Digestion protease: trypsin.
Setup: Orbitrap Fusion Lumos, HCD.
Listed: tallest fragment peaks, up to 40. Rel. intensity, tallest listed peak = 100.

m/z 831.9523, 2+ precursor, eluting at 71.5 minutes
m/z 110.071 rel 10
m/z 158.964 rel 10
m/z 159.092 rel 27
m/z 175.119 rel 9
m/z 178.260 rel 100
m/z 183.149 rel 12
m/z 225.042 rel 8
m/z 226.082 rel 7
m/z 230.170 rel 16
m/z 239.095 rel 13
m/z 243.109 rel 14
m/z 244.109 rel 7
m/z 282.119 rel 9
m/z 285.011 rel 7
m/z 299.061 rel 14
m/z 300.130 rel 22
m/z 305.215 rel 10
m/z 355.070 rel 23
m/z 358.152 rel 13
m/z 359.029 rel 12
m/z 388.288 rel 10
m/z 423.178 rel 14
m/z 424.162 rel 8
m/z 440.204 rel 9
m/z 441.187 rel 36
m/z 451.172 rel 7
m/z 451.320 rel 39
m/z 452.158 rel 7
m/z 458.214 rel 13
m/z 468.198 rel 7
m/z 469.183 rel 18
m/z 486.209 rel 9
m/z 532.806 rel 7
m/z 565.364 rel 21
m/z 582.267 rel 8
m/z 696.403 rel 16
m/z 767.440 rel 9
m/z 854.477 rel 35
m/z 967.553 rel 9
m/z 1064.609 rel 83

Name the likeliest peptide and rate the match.
QNGWLPISAMNK[+304.2071] - very strong, 99%

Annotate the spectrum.
1064.609 (y7), 451.320 (y1), 854.477 (y5), 159.092 (immonium W), 300.130 (b3), 565.364 (y2), 469.183 (b4-NH3), 696.403 (y3), 243.109 (b2), 358.152 (int NGW), 458.214 (a4), 305.215 (cleaved tag), 282.119 (b3-H2O), 486.209 (b4), 767.440 (y4), 967.553 (y6), 582.267 (b5-NH3), 468.198 (b4-H2O), 226.082 (b2-NH3), 244.109 (int GW), 532.806 (y7++)

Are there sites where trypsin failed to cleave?
No site was missed.

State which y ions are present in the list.
y1, y2, y3, y4, y5, y6 and y7.